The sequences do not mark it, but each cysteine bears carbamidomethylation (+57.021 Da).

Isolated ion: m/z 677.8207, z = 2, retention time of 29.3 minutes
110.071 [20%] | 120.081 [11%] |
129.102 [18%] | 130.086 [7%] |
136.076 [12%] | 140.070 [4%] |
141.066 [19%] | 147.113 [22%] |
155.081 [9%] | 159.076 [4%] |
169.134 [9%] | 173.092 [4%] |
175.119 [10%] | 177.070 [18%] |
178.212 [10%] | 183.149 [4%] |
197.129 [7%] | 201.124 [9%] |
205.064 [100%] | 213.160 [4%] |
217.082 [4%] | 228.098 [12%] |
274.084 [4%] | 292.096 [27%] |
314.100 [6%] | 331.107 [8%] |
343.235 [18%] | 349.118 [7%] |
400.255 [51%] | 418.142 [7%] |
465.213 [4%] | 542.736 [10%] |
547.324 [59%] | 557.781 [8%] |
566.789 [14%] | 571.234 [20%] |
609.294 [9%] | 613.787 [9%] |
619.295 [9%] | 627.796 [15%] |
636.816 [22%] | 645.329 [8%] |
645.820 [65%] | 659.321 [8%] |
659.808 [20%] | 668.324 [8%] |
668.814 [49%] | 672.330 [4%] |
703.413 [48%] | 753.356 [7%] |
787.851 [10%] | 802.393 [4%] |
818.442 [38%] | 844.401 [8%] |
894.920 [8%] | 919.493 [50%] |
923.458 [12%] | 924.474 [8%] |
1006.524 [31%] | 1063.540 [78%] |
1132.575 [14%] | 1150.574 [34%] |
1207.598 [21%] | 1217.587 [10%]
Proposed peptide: M(ox)GSGSTDGVFGPVK (0.99)
Mods: oxidation on M1
Precursor error: +2.5 ppm
Explained intensity: 72%
Termini: one end was not made by the enzyme
Annotated peaks:
- 205.064: b2
- 1063.540: y11
- 645.820: precursor-CH4SO++
- 547.324: y5
- 400.255: y4
- 919.493: y9
- 668.814: precursor-H2O++
- 703.413: y7
- 818.442: y8
- 1150.574: y12
- 1006.524: y10
- 292.096: b3
- 147.113: y1
- 1207.598: y13
- 141.066: b2-CH4SO
- 129.102: y1-H2O
- 343.235: y3
- 177.070: a2
- 566.789: y12-H2O++
- 228.098: b3-CH4SO
- 120.081: immonium F
- 169.134: internal PV-CO
- 155.081: internal GP
- 331.107: b4-H2O
- 349.118: b4
- 197.129: internal PV
- 130.086: y1-NH3
- 418.142: b5-H2O
- 217.082: internal TD
- 274.084: b3-H2O

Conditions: Instrument: Orbitrap Fusion ETD; fragmentation: HCD. Material: synthetic peptides.